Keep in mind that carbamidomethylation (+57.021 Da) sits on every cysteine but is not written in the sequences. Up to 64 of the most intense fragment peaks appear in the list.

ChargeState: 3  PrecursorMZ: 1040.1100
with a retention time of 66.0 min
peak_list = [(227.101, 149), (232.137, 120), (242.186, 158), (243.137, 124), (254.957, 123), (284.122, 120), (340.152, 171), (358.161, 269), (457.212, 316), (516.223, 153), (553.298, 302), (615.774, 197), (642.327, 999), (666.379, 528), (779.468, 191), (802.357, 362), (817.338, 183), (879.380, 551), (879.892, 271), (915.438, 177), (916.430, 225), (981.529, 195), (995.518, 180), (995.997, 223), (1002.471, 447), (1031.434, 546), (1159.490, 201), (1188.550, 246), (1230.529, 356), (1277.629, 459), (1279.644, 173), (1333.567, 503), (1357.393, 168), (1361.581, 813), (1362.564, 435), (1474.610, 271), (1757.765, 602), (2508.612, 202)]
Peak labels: 232.137 = y2, 642.327 = y6, 802.357 = y7, 915.438 = y8, 1002.471 = y9, 1188.550 = y10, 1757.765 = y16, 879.380 = y16++, 457.212 = b4, 817.338 = b8, 1031.434 = b10, 516.223 = b10++, 1159.490 = b11, 1230.529 = b12, 615.774 = b12++, 1361.581 = b13, 1333.567 = a13, 284.122 = int(PGE)
Proposed sequence: RNADGSESVDQAMPGEN(+0.98)GNWSLCPQNAGR [outside chance]; or RNADGSESVDQAMPGENGN(+0.98)WSLCPQNAGR [outside chance]
Precursor neutral mass: 3117.308 Da

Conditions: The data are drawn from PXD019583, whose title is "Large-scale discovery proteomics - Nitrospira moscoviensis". Sample source (organism): Nitrospira moscoviensis. Experimental condition: run type: fraction series; strain: M-1; genome: NZ_CP011801.1; material: cells; medium: NOB mineral salts medium with nitrite; setting: membrane bioreactor, steady state; extract: soluble protein fraction, high pH reversed-phase fractionated; fraction: high pH fraction 4. Protease for the digest: trypsin. Instrument | Q Exactive.